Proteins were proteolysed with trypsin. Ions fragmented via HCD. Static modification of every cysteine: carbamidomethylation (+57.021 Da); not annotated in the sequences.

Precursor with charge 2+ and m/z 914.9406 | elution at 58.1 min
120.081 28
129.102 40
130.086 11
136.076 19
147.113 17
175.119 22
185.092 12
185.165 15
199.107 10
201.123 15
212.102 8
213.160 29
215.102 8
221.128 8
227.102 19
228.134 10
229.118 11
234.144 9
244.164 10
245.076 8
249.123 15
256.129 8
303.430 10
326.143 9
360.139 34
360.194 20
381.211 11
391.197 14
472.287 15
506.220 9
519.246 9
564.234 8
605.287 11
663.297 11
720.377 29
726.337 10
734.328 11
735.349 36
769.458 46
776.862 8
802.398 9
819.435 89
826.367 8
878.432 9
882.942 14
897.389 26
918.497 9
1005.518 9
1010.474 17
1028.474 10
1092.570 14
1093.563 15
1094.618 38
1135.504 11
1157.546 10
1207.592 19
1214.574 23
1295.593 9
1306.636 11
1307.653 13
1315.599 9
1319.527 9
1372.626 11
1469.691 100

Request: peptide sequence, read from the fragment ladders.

The precursor has m/z 914.9406 and charge 2+, which gives a neutral mass of 1827.867 Da.

y series, C-terminal end first, starting from the mass of water plus a proton (19.018):
y1 175.119: +156.101 = R
y3 391.197: +216.078 = possibly D + T, or E + S (order not shown)
y4 506.220: +115.023 = D
y5 605.287: +99.067 = V
y6 734.328: +129.041 = E
y7 897.389: +163.061 = Y
y8 1010.474: +113.085 = L/I
y9 1157.546: +147.072 = F
y10 1214.574: +57.028 = G
y12 1372.626: +158.052 = possibly A + S, or G + T (order not shown)
y13 1469.691: +97.065 = P
End of the y ladder to MH+: 359.18 = a stretch that the mass alone does not identify

Reading the b ions from the N-terminus, with a proton (1.007) as the start:
b2 213.160: +212.153 = possibly L/I + V (order not shown)
b3 360.194: +147.034 = M(+15.99)

Sequence with mass gaps: <gap 212.153>M[Oxidation]P<gap 158.052>GFLYEVD<gap 216.078>R. L = Leu or Ile.

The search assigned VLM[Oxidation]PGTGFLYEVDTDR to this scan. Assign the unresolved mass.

212.153 = VL (calculated 212.152)
158.052 = GT (calculated 158.069)
216.078 = TD (calculated 216.075)
Calculated mass 1827.871 Da; observed 1827.867 Da.

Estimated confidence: 0.99
Peak assignments: 120.081 [imm(F)]; 136.076 [imm(Y)]; 175.119 [y1]; 185.165 [a2]; 213.160 [b2]; 256.129 [PGT internal]; 360.194 [b3]; 391.197 [y3]; 506.220 [y4]; 605.287 [y5]; 726.337 [y13-H2O++]; 734.328 [y6]; 735.349 [y13++]; 882.942 [p-CH4SO++]; 897.389 [y7]; 1010.474 [y8]; 1157.546 [y9]; 1214.574 [y10]; 1315.599 [y11]; 1372.626 [y12]; 1469.691 [y13]